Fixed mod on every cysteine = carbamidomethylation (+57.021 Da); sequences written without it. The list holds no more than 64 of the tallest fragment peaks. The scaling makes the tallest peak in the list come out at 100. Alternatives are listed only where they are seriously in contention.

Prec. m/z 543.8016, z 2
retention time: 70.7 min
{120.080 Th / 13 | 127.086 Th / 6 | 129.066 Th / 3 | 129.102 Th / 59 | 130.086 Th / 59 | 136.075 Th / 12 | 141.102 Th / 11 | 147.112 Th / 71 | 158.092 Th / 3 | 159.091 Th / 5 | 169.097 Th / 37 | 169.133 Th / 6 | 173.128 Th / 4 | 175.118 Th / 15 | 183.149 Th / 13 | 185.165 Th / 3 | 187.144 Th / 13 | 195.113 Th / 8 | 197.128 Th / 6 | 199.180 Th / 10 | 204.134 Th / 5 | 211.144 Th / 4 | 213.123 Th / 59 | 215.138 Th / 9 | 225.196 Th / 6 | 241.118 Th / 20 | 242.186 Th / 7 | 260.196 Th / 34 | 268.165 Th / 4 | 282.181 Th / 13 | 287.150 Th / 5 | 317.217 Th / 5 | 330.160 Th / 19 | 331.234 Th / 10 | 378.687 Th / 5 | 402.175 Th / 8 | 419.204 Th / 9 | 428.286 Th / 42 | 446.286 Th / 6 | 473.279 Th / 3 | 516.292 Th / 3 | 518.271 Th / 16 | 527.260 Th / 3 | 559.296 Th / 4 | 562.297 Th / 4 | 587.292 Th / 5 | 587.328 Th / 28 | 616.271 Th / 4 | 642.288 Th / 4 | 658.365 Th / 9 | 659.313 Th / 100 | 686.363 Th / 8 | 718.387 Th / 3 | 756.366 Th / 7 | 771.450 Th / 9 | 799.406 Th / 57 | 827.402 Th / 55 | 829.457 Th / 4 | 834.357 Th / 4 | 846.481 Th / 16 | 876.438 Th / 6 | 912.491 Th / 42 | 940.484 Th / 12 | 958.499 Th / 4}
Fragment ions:
y1 +K: 147.112
y2 +L: 260.196
y3 +A: 331.234
y4 +P: 428.286
y7 +FRD: 846.481
y8^2 +V: 473.279
b2 +[Delta:H(2)C(2)]-DV: 241.118
b5 +FRD: 659.313
b5^2: 330.160
b6 +P: 756.366
b6^2: 378.687
b7 +A: 827.402
b8 +L: 940.484
y1-H2O: 129.102
y1-NH3: 130.086
y2-H2O: 242.186
y7-NH3: 829.457
b4-NH3: 527.260
b5-NH3: 642.288
a2: 213.123
a7: 799.406
a8: 912.491
internal PA-CO: 141.102
internal PA: 169.097
internal PAL: 282.181
internal FRD: 419.204
internal VFRD: 518.271
imm F: 120.080
Matches:
- [Delta:H(2)C(2)]-DVFRDPALK: very likely, 85%
Calculated mass: 1085.5869 Da
Share of listed intensity explained: 76%
Bond coverage: 6 of 8
Species: Homo sapiens
Observed mass: 1085.589 Da

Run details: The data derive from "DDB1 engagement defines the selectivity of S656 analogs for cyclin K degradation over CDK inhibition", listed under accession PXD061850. The sample material stems from Homo sapiens. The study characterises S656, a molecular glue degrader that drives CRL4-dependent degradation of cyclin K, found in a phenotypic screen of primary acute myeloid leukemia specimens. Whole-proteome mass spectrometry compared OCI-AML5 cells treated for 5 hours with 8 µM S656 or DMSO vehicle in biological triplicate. Sample details: strain: OCI-AML5; material: cells. Digestion was done with trypsin. Fragment spectra were generated by HCD and measured on Q Exactive HF.